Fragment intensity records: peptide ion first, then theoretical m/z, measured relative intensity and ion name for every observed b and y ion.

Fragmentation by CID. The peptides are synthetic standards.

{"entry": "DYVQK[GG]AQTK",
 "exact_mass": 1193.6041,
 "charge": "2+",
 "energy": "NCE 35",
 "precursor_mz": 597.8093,
 "peakList": {"248.160": [170, "y2"],"279.098": [570, "b2"],"376.219": [180, "y3"],"378.166": [280, "b3"],"409.230": [120, "y6 2+"],"447.256": [660, "y4"],"458.764": [1000, "y7 2+"],"506.225": [70, "b4"],"540.296": [760, "y8 2+"],"689.394": [720, "y5"],"748.362": [230, "b5"],"817.453": [940, "y6"],"819.400": [160, "b6"],"916.521": [310, "y7"],"947.458": [190, "b7"],"1048.506": [140, "b8"]}}

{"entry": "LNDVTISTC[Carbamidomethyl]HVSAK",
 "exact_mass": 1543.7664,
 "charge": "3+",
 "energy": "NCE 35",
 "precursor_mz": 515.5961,
 "peakList": {"228.134": [110, "b2"],"305.182": [20, "y3"],"343.161": [90, "b3"],"401.697": [40, "y7 2+"],"404.250": [10, "y4"],"442.230": [50, "b4"],"445.213": [160, "y8 2+"],"501.755": [160, "y9 2+"],"541.309": [10, "y5"],"543.277": [30, "b5"],"552.279": [830, "y10 2+"],"601.814": [310, "y11 2+"],"620.803": [20, "b11 2+"],"656.361": [40, "b6"],"659.327": [1000, "y12 2+"],"699.838": [20, "b13 2+"],"701.340": [20, "y6"],"716.348": [410, "y13 2+"],"802.388": [20, "y7"],"889.420": [80, "y8"],"1002.504": [10, "y9"]}}

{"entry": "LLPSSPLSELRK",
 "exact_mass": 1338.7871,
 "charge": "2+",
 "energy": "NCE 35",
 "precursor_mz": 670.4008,
 "peakList": {"416.298": [10, "y3"],"465.274": [40, "y8 2+"],"557.317": [1000, "y10 2+"],"613.859": [20, "y11 2+"],"632.373": [20, "y5"],"842.509": [80, "y7"],"929.541": [20, "y8"],"1016.573": [20, "y9"],"1113.626": [90, "y10"]}}

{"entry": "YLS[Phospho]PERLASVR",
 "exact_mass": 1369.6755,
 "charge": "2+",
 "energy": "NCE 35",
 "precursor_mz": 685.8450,
 "peakList": {"274.187": [20, "y2"],"277.155": [10, "b2"],"351.224": [20, "y6 2+"],"361.219": [50, "y3"],"415.746": [20, "y7 2+"],"432.257": [80, "y4"],"444.153": [40, "b3"],"464.272": [1000, "y8 2+"],"545.341": [120, "y5"],"547.771": [270, "y9 2+"],"549.255": [20, "b9 2+"],"604.313": [40, "y10 2+"],"670.248": [40, "b5"],"701.442": [50, "y6"],"826.349": [60, "b6"],"927.537": [30, "y8"],"939.434": [20, "b7"],"1010.471": [90, "b8"],"1196.571": [10, "b10"]}}

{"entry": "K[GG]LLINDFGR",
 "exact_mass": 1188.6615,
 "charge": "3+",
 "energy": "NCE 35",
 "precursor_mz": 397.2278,
 "peakList": {"175.119": [40, "y1"],"190.108": [90, "y3 2+"],"232.140": [930, "y2"],"235.160": [180, "b3 2+"],"247.622": [160, "y4 2+"],"291.702": [340, "b4 2+"],"304.643": [980, "y5 2+"],"348.724": [820, "b5 2+"],"356.229": [340, "b2"],"361.185": [270, "y6 2+"],"379.209": [1000, "y3"],"406.237": [650, "b6 2+"],"417.727": [230, "y7 2+"],"469.313": [840, "b3"],"474.269": [20, "y8 2+"],"479.771": [340, "b7 2+"],"494.236": [800, "y4"],"508.282": [10, "b8 2+"],"582.397": [650, "b4"],"608.279": [490, "y5"],"696.440": [90, "b5"],"721.363": [50, "y6"],"811.467": [90, "b6"]}}

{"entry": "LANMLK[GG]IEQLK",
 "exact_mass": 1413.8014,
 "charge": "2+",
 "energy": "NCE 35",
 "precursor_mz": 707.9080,
 "peakList": {"260.197": [40, "y2"],"299.171": [70, "b3"],"388.255": [80, "y3"],"430.212": [70, "b4"],"436.764": [10, "y6 2+"],"493.306": [40, "y7 2+"],"514.284": [20, "b8 2+"],"517.298": [240, "y4"],"543.296": [110, "b5"],"558.826": [60, "y8 2+"],"615.847": [330, "y9 2+"],"630.382": [1000, "y5"],"634.855": [30, "b10 2+"],"651.366": [210, "y10 2+"],"785.434": [150, "b6"],"872.520": [470, "y6"],"898.518": [150, "b7"],"985.604": [290, "y7"],"1027.560": [110, "b8"],"1116.645": [90, "y8"],"1155.619": [70, "b9"],"1230.688": [30, "y9"],"1268.703": [120, "b10"]}}

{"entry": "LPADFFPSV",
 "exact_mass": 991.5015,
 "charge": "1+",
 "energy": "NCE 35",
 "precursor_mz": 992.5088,
 "peakList": {"302.171": [50, "y3"],"397.208": [100, "b4"],"449.239": [110, "y4"],"544.277": [130, "b5"],"596.308": [10, "y5"],"691.345": [1000, "b6"],"788.398": [40, "b7"],"875.430": [120, "b8"],"879.425": [60, "y8"]}}

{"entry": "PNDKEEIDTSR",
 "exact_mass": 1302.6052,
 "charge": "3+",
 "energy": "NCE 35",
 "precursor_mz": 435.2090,
 "peakList": {"175.119": [40, "y1"],"212.103": [90, "b2"],"239.616": [20, "y4 2+"],"262.151": [90, "y2"],"292.637": [60, "b5 2+"],"296.158": [50, "y5 2+"],"327.130": [80, "b3"],"357.159": [120, "b6 2+"],"360.680": [10, "y6 2+"],"363.199": [580, "y3"],"413.701": [240, "b7 2+"],"425.201": [20, "y7 2+"],"455.225": [60, "b4"],"471.214": [200, "b8 2+"],"478.226": [1000, "y4"],"489.249": [140, "y8 2+"],"521.738": [30, "b9 2+"],"546.762": [710, "y9 2+"],"565.254": [10, "b10 2+"],"584.267": [40, "b5"],"591.310": [240, "y5"],"603.784": [650, "y10 2+"],"713.310": [110, "b6"],"720.352": [90, "y6"],"826.394": [20, "b7"],"849.395": [90, "y7"]}}

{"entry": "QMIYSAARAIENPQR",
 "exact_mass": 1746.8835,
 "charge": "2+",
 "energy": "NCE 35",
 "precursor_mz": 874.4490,
 "peakList": {"373.190": [45, "b3"],"400.230": [91, "y3"],"496.753": [23, "b9 2+"],"514.273": [795, "y4"],"527.791": [23, "y9 2+"],"553.295": [45, "b10 2+"],"606.826": [23, "y11 2+"],"623.286": [45, "b5"],"643.316": [91, "y5"],"688.357": [68, "y12 2+"],"723.364": [227, "b13 2+"],"744.900": [45, "y13 2+"],"756.400": [68, "y6"],"787.393": [23, "b14 2+"],"810.420": [159, "y14 2+"],"827.437": [205, "y7"],"921.461": [68, "b8"],"992.498": [23, "b9"],"1105.582": [91, "b10"],"1234.625": [1000, "b11"],"1348.668": [182, "b12"],"1573.779": [136, "b14"]}}

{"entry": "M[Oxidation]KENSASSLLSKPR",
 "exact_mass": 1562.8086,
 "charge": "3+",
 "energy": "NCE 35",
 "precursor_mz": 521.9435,
 "peakList": {"175.119": [78, "y1"],"244.153": [94, "y4 2+"],"272.172": [266, "y2"],"276.138": [125, "b2"],"300.695": [188, "y5 2+"],"303.631": [16, "b5 2+"],"339.150": [31, "b6 2+"],"357.237": [156, "y6 2+"],"382.666": [62, "b7 2+"],"400.267": [344, "y3"],"405.180": [94, "b3"],"426.182": [78, "b8 2+"],"444.269": [172, "y8 2+"],"479.788": [156, "y9 2+"],"482.724": [125, "b9 2+"],"487.299": [1000, "y4"],"539.266": [62, "b10 2+"],"580.325": [328, "y11 2+"],"582.782": [359, "b11 2+"],"600.383": [781, "y5"],"606.255": [47, "b5"],"644.846": [750, "y12 2+"],"646.829": [62, "b12 2+"],"677.292": [78, "b6"],"695.356": [47, "b13 2+"],"708.894": [141, "y13 2+"],"713.467": [219, "y6"],"764.324": [62, "b7"],"800.499": [78, "y7"],"851.356": [141, "b8"],"887.531": [78, "y8"],"964.440": [141, "b9"],"1077.525": [31, "b10"]}}

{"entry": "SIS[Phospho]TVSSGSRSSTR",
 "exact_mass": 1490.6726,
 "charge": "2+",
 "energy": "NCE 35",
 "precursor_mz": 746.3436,
 "peakList": {"276.167": [20, "y2"],"363.199": [50, "y3"],"419.212": [80, "y8 2+"],"450.231": [110, "y4"],"462.728": [270, "y9 2+"],"469.169": [20, "b4"],"512.263": [160, "y10 2+"],"562.786": [1000, "y11 2+"],"565.248": [10, "b11 2+"],"568.238": [10, "b5"],"606.332": [50, "y5"],"608.764": [10, "b12 2+"],"646.286": [460, "y12 2+"],"655.270": [100, "b6"],"659.288": [90, "b13 2+"],"702.828": [50, "y13 2+"],"750.385": [20, "y7"],"837.417": [110, "y8"],"924.449": [100, "y9"],"1042.456": [40, "b10"],"1124.565": [10, "y11"],"1129.489": [20, "b11"],"1291.564": [10, "y12"],"1317.568": [20, "b13"]}}